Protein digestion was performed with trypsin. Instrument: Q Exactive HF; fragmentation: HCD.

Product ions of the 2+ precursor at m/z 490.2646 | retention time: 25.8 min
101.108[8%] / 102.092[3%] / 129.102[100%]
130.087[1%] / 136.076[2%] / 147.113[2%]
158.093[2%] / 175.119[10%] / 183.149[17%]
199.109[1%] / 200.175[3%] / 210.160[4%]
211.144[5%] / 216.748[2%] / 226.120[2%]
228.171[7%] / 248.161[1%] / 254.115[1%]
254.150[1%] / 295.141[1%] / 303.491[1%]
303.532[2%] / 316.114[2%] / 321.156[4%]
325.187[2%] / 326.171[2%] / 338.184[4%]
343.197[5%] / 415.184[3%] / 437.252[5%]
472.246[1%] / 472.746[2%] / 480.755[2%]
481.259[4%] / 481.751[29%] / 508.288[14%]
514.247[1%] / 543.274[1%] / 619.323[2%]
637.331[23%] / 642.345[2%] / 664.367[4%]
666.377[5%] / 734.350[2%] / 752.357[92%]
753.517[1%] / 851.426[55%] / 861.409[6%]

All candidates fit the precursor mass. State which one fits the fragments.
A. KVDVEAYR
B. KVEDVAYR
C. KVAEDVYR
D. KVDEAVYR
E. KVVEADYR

The answer is KVDEAVYR, option D. b and y ions matched: 8 for A, 8 for B, 8 for C, 11 for D and 6 for E.

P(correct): 99%
What each peak is:
175.119,y1
338.184,y2
437.252,y3
508.288,y4
637.331,y5
752.357,y6
851.426,y7
228.171,b2
343.197,b3
543.274,b5
642.345,b6
158.093,y1-NH3
321.156,y2-NH3
619.323,y5-H2O
734.350,y6-H2O
210.160,b2-H2O
211.144,b2-NH3
325.187,b3-H2O
326.171,b3-NH3
101.108,a1
200.175,a2
481.259,p-H2O++
481.751,p-NH3++
316.114,int. DEA
415.184,int. VDEA
136.076,immonium Y